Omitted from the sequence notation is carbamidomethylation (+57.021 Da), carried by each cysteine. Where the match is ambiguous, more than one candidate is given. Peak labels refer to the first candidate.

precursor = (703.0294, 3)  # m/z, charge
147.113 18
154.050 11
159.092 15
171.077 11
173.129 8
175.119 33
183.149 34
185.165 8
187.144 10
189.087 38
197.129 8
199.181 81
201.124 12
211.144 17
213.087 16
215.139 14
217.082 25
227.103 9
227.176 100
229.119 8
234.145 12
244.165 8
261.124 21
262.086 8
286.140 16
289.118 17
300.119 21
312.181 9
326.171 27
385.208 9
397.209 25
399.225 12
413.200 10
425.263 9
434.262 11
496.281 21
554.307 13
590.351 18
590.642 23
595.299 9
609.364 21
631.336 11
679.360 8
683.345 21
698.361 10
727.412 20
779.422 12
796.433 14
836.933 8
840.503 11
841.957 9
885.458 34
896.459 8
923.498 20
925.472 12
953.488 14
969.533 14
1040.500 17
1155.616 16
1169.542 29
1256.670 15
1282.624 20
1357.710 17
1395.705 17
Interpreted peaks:
- y1, 175.119
- y2, 312.181
- y3, 425.263
- y4, 554.307
- y5, 683.345
- y6, 796.433
- y7, 925.472
- y8, 1040.500
- y9, 1169.542
- y10, 1282.624
- y11, 1395.705
- y11++, 698.361
- b2, 217.082
- a2, 189.087
- a3, 286.140
- internal PLD, 326.171
- internal PLDA, 397.209
- internal LDAV, 399.225
- internal PLDAVL, 609.364
Match: SEPLDAVLIEDELEELHR, probability 0.99
Mods: none | Formula: C91H147N23O34 | Mass error: +8.7 ppm | Intensity explained: 32% | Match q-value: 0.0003 | Protein: Nesprin-2 (SYNE2, Q8WXH0) | Taxon: Homo sapiens | Measured neutral mass: 2106.066 Da | Order taken from the database: S1-E2, P3-V7

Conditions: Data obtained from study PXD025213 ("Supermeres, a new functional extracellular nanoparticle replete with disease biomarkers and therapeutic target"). Species of origin: Homo sapiens. Cleaved with trypsin. Measured on Q Exactive Plus (HCD).